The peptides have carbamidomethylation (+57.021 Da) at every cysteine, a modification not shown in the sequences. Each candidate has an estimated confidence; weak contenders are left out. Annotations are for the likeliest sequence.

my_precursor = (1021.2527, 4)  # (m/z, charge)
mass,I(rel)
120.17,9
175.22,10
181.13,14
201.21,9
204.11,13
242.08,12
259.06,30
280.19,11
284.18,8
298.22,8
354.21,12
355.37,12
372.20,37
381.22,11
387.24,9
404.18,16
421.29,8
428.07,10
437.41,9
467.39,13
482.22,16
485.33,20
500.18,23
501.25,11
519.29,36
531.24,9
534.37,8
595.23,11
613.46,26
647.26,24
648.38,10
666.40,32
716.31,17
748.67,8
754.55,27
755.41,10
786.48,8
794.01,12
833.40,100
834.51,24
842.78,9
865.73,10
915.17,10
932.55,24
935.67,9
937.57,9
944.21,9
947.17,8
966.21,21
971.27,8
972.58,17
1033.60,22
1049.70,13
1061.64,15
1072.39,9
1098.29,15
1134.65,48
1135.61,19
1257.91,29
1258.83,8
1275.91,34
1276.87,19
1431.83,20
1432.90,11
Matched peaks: -
Match: none found
Neutral mass: 4080.982 Da

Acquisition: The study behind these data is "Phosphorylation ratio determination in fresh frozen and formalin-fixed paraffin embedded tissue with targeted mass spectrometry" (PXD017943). Origin (species): Homo sapiens. The sample: material: fresh frozen brain tissue; clinical group: glioblastoma multiforme. These spectra were measured on Orbitrap Fusion Lumos. Fragment tolerance: 0.5 m/z.